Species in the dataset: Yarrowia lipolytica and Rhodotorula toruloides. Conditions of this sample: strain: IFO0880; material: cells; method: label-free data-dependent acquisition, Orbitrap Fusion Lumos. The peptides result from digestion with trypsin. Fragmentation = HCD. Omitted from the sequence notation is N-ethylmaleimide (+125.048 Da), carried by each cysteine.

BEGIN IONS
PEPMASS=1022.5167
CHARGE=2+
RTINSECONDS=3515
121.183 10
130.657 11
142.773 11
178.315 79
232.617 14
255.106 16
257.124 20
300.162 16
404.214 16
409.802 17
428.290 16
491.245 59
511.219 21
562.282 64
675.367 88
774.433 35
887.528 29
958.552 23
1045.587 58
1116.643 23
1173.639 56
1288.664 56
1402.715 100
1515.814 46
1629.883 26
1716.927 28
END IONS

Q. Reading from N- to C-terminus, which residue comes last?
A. K = lysine.

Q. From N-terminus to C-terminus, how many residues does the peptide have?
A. Residues: 21.

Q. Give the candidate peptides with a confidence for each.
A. AANASNLNDGASALVLASQEK
Certainty: confident, 99%

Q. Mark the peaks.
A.
257.12: b3
404.21: y3
491.25: y4
511.22: b6-H2O
562.28: y5
675.37: y6
774.43: y7
887.53: y8
958.55: y9
1045.59: y10
1173.64: y12
1288.66: y13
1402.72: y14
1515.81: y15

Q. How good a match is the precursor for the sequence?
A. Theoretical m/z = 1022.5189, thus error = -2.2 ppm.

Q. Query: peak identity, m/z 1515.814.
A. m/z 1515.814, ion y15, the last 15 residues (LNDGASALVLASQEK), charge 1+.

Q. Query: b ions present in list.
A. b3.